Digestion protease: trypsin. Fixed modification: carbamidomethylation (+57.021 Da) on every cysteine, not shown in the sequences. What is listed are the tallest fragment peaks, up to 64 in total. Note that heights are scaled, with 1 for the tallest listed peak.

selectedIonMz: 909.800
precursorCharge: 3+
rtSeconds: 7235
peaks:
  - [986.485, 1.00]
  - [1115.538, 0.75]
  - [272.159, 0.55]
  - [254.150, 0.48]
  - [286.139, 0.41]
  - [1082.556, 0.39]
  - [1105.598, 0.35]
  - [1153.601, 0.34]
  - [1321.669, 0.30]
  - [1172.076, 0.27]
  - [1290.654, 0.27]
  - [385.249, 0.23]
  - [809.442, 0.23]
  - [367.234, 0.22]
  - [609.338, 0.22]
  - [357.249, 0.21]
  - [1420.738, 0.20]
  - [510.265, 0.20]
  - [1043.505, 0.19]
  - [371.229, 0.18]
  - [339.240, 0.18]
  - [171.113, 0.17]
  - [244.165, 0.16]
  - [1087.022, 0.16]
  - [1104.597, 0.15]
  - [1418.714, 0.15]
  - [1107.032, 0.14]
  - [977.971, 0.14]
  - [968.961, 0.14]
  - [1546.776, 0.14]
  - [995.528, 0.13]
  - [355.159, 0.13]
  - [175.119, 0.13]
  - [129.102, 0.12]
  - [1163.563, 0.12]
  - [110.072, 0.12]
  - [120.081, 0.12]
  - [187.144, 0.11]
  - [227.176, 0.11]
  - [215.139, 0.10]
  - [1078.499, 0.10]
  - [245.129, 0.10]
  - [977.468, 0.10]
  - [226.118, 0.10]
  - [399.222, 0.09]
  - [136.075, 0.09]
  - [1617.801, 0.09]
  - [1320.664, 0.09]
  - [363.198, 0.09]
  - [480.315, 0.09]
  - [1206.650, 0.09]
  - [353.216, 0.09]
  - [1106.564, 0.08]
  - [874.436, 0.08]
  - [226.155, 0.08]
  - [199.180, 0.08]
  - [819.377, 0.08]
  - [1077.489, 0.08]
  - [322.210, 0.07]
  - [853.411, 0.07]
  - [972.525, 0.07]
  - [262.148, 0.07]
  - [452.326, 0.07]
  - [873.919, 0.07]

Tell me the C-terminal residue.
It is arginine (R).

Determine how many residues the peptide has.
Residues: 25.

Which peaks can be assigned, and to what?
{"986.485": "y17^2", "1115.538": "y20^2", "272.159": "b3", "254.150": "b3-H2O", "1082.556": "y9", "1153.601": "y10", "1172.076": "y21^2", "1290.654": "y11", "385.249": "b4", "809.442": "y7", "367.234": "b4-H2O", "609.338": "y5", "357.249": "a4", "510.265": "y4", "1043.505": "y18^2", "371.229": "internal LLGS", "171.113": "b2", "244.165": "a3", "1087.022": "y19^2", "1418.714": "y12", "1107.032": "y20-NH3^2", "977.971": "y17-NH3^2", "1546.776": "y13", "995.528": "y8", "355.159": "internal PQE", "175.119": "y1", "1163.563": "y21-NH3^2", "110.072": "immonium H", "120.081": "immonium F", "187.144": "internal TL-CO", "227.176": "internal LL", "215.139": "internal TL", "1078.499": "y19-NH3^2", "977.468": "y17-H2O^2", "226.118": "internal PQ", "1617.801": "y14", "363.198": "y3", "480.315": "b5-H2O", "199.180": "internal LL-CO", "262.148": "y2", "873.919": "y15^2"}

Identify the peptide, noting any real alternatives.
LGTLLGSNPQEAQQHASWSIVFTSR
Conf.: high
Other candidates: n/a

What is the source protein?
Kell blood group glycoprotein homolog (Kel, Q9EQF2), residues 238 to 262.

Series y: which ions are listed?
y1, y2, y3, y4, y5, y7, y8, y9, y10, y11, y12, y13, y14, y15, y17, y18, y19, y20 and y21.

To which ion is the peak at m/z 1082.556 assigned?
m/z 1082.556 represents y9, namely the last 9 residues (SWSIVFTSR), charge 1+.